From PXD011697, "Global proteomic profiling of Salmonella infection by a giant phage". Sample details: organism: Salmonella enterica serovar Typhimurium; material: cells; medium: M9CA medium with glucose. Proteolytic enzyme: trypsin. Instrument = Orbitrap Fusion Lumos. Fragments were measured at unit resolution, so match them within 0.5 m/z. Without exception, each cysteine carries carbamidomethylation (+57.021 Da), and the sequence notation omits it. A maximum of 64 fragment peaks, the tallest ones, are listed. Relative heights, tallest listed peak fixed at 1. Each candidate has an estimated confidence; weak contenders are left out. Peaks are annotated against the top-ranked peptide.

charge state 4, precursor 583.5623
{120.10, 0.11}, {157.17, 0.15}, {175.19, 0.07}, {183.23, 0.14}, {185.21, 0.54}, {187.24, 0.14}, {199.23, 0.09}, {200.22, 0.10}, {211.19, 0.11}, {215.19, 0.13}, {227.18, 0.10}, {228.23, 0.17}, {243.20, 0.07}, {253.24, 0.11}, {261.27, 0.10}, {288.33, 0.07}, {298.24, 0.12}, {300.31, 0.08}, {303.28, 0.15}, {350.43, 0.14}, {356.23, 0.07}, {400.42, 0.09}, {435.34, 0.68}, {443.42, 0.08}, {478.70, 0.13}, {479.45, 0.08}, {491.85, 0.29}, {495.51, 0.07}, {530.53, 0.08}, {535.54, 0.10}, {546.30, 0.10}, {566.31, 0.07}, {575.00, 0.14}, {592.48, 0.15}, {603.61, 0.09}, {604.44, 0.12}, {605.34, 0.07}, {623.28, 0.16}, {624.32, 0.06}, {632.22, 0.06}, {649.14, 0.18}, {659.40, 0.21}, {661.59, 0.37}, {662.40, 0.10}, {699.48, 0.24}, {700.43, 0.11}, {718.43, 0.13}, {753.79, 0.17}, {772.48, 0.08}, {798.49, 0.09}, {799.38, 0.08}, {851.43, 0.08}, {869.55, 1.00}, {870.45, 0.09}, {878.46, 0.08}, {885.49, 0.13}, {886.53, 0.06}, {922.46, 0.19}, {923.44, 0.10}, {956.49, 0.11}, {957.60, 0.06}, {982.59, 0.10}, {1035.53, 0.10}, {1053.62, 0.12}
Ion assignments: y1 +R = 175.19, y2 +K = 303.28, y6 = 699.48, y6++ = 350.43, y8 +GE = 885.49, y8++ = 443.42, y9 +A = 956.49, y10++ +L = 535.54, y11++ +N = 592.48, y12++ +I = 649.14, y15++ +DAI = 798.49, b5 = 623.28, b7 +ID = 851.43, b8 +A = 922.46, b9 +I = 1035.53, b10++ +I = 575.00, y1-H2O = 157.17, b6-H2O = 718.43, b5 13C = 624.32, y6 13C = 700.43, y8 13C = 886.53, b8 13C = 923.44
Top candidate: EHLNEIDAIINLAGEPIADKR (very high, 98%)
Molecular formula: C101H167N29O34 | Calculated mass: 2330.2230 Da | Error: -1.3 ppm | Cleavages seen: 12 of 20 | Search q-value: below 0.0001 | Residues the ladder does not order: E1-E5, G14-E15, P16-D19